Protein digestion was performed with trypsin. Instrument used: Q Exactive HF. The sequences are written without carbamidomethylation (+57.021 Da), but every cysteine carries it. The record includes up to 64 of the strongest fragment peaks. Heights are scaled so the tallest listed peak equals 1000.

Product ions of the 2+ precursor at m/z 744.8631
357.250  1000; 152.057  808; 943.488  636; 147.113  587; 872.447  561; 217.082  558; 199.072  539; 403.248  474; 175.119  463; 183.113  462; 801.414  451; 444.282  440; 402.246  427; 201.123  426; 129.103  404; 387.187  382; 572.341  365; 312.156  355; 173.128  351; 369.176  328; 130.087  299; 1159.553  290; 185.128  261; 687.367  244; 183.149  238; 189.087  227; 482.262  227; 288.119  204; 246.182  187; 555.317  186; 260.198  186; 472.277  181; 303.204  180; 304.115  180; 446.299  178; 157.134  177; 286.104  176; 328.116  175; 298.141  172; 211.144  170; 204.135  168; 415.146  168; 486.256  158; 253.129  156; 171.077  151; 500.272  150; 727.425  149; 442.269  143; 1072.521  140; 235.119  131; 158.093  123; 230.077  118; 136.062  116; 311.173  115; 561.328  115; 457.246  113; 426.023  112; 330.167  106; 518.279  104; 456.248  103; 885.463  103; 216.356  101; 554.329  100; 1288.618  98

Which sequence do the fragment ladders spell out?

A neutral mass of 1487.712 Da follows from the precursor at m/z 744.8631 with charge 2+.

y series (read from the C-terminus; start 19.018, water plus a proton):
y1 147.113: +128.095 = K
y2 260.198: +113.085 = L/I
y3 357.250: +97.052 = P
y4 444.282: +87.032 = S
y5 572.341: +128.059 = Q
y6 687.367: +115.026 = D
y7 801.414: +114.047 = N
y8 872.447: +71.033 = A
y9 943.488: +71.041 = A
y10 1072.521: +129.033 = E
y11 1159.553: +87.032 = S
Last y ion to whole peptide (MH+): 329.17 = an open gap

b series, N-terminal end first, starting from the mass of a proton (1.007):
b2 201.123: +200.116 = a mass that would fit L/I + S, or T + V
b3 330.167: +129.044 = E

Reading, N- to C-terminus: (200.116 Da)ESEAANDQSPLK (unresolved stretches are given as masses). Mass does not tell L from I, so L stands for either.

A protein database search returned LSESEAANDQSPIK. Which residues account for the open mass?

- LS: calculated 200.116, observed 200.116
Its calculated mass is 1487.710 Da, and the precursor gives 1487.712.

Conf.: secure, 99%
Annotated peaks: y(1)-H2O (129.103); y(1)-NH3 (130.087); y(1) (147.113); a(2) (173.128); b(2)-H2O (183.113); int. PI-CO (183.149); int. SE-CO (189.087); int. SE-H2O (199.072); b(2) (201.123); int. PI (211.144); int. SE (217.082); int. ND (230.077); y(2) (260.198); int. SES-H2O (286.104); int. SEA (288.119); int. SES (304.115); b(3)-H2O (312.156); b(3) (330.167); y(3) (357.250); y(4) (444.282); y(5)-H2O (554.329); y(5)-NH3 (555.317); y(5) (572.341); y(6) (687.367); y(7) (801.414); y(8) (872.447); y(9) (943.488); y(10) (1072.521); y(11) (1159.553); y(12) (1288.618)